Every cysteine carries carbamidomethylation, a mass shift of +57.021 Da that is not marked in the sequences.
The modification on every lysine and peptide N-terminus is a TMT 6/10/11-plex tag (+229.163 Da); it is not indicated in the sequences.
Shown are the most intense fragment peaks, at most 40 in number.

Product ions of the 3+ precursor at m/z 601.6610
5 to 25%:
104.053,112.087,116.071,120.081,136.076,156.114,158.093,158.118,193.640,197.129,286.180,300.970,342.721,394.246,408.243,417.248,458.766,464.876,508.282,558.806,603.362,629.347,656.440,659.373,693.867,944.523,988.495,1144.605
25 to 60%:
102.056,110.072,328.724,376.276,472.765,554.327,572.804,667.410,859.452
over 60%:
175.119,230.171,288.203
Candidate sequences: {"RANLMQ[Deamidated]AEIEELR": 0.99}
Share of listed intensity explained: 70%
Species: Mus musculus
Precursor neutral mass: 1801.961 Da
Stretches of unproven order: A2-N3
Annotation:
mz,ion
102.056,immonium E
104.053,immonium M
112.087,immonium R-NH3
158.093,y1-NH3
175.119,y1
193.640,b1++
230.171,intact tag
286.180,b3++
288.203,y2
342.721,b4++
408.243,b5++
417.248,y3
472.765,b6++
508.282,b7++
554.327,b3-NH3
572.804,b8++
629.347,b9++
659.373,y5
667.410,b4-NH3
693.867,b10++
859.452,y7
944.523,b6
988.495,y8
1144.605,b8

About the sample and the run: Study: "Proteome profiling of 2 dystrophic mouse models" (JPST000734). The sample comes from Mus musculus. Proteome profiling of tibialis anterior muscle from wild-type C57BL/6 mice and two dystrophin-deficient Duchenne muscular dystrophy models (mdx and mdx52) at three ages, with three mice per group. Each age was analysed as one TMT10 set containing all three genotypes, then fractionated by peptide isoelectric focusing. The sample: strain: C57BL/6 background; material: tibialis anterior muscle; health: mixed: healthy and Duchenne muscular dystrophy models; time: 16 weeks of age; multiplexed genotypes: wild type, mdx, mdx52 (3 mice each); fraction: IEF fraction 56. Enzyme: trypsin. Note that the data were acquired on Q Exactive with HCD fragmentation.